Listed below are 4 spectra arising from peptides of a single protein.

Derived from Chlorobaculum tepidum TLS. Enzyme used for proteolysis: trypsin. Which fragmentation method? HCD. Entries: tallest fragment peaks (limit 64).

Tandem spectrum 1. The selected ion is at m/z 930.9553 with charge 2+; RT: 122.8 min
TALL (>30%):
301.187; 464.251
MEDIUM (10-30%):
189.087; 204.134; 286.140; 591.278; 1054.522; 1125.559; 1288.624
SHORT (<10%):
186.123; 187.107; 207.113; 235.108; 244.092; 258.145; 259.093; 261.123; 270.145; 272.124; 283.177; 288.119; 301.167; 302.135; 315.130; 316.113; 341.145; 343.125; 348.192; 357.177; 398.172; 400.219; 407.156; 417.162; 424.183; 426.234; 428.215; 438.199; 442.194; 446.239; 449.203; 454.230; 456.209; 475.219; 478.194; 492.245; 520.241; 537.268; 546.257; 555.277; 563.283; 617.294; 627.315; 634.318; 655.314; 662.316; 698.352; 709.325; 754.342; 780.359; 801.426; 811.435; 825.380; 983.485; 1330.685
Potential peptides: {"TSVDGLYAAGDIAYYPGK": "secure"}
Fragment assignments: y3 at 301.187; y4 at 464.251; y2 at 204.134; DGL internal at 286.140; y12 at 1288.624; b2 at 189.087; y11 at 1125.559; y10 at 1054.522; y6 at 698.352; AGDI internal at 357.177; b6-H2O at 555.277; b5-H2O at 442.194; YA internal at 235.108; b3-H2O at 270.145; y5 at 627.315; AAGD internal at 315.130; VDG internal at 272.124; y3-H2O at 283.177; y4-H2O at 446.239; y9++ at 492.245; y9 at 983.485; y7 at 811.435; LYA internal at 348.192; y11++ at 563.283; y2-NH3 at 187.107; AYY internal at 398.172; DGLY internal at 449.203; y2-H2O at 186.123; AGD internal at 244.092; YA-CO internal at 207.113; SVD internal at 302.135; YP internal at 261.123

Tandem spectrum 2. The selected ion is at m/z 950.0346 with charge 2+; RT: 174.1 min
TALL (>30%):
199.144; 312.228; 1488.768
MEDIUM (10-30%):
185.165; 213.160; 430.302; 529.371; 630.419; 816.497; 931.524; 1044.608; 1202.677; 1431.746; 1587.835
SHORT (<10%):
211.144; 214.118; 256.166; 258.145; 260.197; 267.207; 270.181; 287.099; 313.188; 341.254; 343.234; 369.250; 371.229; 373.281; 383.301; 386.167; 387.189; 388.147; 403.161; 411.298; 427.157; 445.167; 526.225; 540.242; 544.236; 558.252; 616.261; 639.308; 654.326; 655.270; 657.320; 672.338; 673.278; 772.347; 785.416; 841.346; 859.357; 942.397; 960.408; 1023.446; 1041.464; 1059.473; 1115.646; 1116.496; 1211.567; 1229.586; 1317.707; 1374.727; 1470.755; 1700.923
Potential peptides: {"VVIVGGGDSALDWTVGLIK": "secure"}
Fragment assignments: b2 at 199.144; y15 at 1488.768; b3 at 312.228; y7 at 816.497; y4 at 430.302; VI-CO internal at 185.165; y8 at 931.524; y6 at 630.419; y9 at 1044.608; y5 at 529.371; y16 at 1587.835; y14 at 1431.746; y11 at 1202.677; VI internal at 213.160; y10 at 1115.646; y2 at 260.197; GGGD internal at 287.099; IVG internal at 270.181; y13 at 1374.727; y12 at 1317.707; VIVG internal at 369.250; y15-H2O at 1470.755; TVGL internal at 371.229; b4 at 411.298; y16-H2O++ at 785.416; y3 at 373.281; a4 at 383.301; VGG internal at 214.118; TVG internal at 258.145; DWT internal at 403.161; DSAL internal at 387.189; y17 at 1700.923

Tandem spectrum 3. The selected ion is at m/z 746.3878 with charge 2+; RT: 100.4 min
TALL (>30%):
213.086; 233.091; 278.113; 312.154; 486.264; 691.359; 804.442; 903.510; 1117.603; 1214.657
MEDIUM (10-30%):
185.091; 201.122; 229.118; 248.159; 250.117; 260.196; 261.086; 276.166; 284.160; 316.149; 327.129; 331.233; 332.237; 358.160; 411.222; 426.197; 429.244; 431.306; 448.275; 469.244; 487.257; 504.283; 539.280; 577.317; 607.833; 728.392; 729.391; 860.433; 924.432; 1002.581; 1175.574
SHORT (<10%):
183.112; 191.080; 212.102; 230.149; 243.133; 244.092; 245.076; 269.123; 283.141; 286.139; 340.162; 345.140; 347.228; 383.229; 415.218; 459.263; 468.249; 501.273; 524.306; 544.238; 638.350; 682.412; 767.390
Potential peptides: {"YNPDVVLNETVTK": "secure"}
Fragment assignments: y7 at 804.442; PDV internal at 312.154; y8 at 903.510; y11 at 1214.657; y6 at 691.359; b2 at 278.113; y10 at 1117.603; y9 at 1002.581; y4 at 448.275; PDVV internal at 411.222; y2 at 248.159; y11++ at 607.833; b2-NH3 at 261.086; y5 at 577.317; NPD internal at 327.129; NPDV internal at 426.197; a2 at 250.117; y3 at 347.228; y2-H2O at 230.149; NET internal at 345.140; PDVVLN internal at 638.350; PDVVL internal at 524.306

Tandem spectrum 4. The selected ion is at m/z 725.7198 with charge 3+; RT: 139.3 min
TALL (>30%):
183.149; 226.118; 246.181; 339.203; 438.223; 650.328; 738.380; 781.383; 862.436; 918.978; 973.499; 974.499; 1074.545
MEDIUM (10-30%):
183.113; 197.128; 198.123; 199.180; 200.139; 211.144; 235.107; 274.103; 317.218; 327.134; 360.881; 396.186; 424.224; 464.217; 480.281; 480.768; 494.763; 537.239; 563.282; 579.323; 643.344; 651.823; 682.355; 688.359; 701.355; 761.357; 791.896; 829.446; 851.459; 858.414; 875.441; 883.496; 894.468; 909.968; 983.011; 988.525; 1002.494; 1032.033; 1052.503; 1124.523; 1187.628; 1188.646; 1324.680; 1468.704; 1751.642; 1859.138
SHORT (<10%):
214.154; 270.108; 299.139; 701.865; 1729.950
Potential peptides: {"LPQLGNIDHLTGSSVYYAVK": "secure"}
Fragment assignments: PQ internal at 226.118; y10 at 1074.545; y18-NH3++ at 974.499; y9 at 973.499; a2 at 183.149; b3 at 339.203; y2 at 246.181; y16++ at 862.436; y17++ at 918.978; b2 at 211.144; y3 at 317.218; y4 at 480.281; y5 at 643.344; y11 at 1187.628; b8 at 851.459; PQ-CO internal at 198.123; y12 at 1324.680; y18++ at 983.011; b9++ at 494.763; y7 at 829.446; b9 at 988.525; YY internal at 327.134; y17-H2O++ at 909.968; YA internal at 235.107; YY-CO internal at 299.139

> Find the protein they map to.
Ferredoxin--NADP reductase (CT1512, Q8KCB2).

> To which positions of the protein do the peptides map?
YNPDVVLNETVTK (87-99), LPQLGNIDHLTGSSVYYAVK (137-156), VVIVGGGDSALDWTVGLIK (166-184), TSVDGLYAAGDIAYYPGK (288-305).

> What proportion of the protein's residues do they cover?
Residue count: 70 covered of 360 total (19%).